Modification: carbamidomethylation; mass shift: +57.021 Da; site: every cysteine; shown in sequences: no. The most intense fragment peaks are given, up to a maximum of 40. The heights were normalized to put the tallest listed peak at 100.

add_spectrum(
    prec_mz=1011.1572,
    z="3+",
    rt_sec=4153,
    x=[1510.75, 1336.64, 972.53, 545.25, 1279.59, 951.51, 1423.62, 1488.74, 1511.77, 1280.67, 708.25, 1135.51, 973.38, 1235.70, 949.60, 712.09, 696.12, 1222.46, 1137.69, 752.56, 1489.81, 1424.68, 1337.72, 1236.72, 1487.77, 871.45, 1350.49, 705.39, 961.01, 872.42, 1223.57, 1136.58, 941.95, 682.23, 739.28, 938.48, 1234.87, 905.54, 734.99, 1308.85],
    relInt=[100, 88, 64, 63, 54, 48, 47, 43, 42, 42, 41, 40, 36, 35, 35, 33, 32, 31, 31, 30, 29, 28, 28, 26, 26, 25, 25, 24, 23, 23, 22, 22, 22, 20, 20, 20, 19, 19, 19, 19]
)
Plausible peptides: {"(pyro)-QTPDKRLEWVATISSGGSYTYYPDSVK": "very high"}
Calculated mass: 3030.4611 Da
Precursor mass error: -3.7 ppm
Neutral mass: 3030.450 Da
Order not fixed by the main ion series: Q1-E8, V10-I13, P23-D24, S25-K27
Peak identities: 545.25 [y5+] | 708.25 [y6+] | 712.09 [y13++] | 752.56 [b13-H2O++] | 871.45 [y7+] | 905.54 [b17++] | 951.51 [b8+] | 972.53 [y8+] | 973.38 [y8+ isotope] | 1135.51 [y9+] | 1136.58 [y9+ isotope] | 1137.69 [b9+] | 1222.46 [y10+] | 1223.57 [y10+ isotope] | 1279.59 [y11+] | 1280.67 [y11+ isotope] | 1336.64 [y12+] | 1337.72 [y12+ isotope] | 1350.49 [b24++] | 1423.62 [y13+] | 1424.68 [y13+ isotope] | 1510.75 [y14+] | 1511.77 [y14+ isotope]

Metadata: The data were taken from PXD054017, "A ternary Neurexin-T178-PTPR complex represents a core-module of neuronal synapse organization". Organisms in this study: Mus musculus and Rattus norvegicus. Sample details: material: brain membrane fraction; treatment: affinity purification with anti-NRX1-3; method: Orbitrap Elite, CID top10. Peptides were produced with trypsin as the protease. The technique used to fragment the peptides was CID. Fragment tolerance: 0.5 m/z.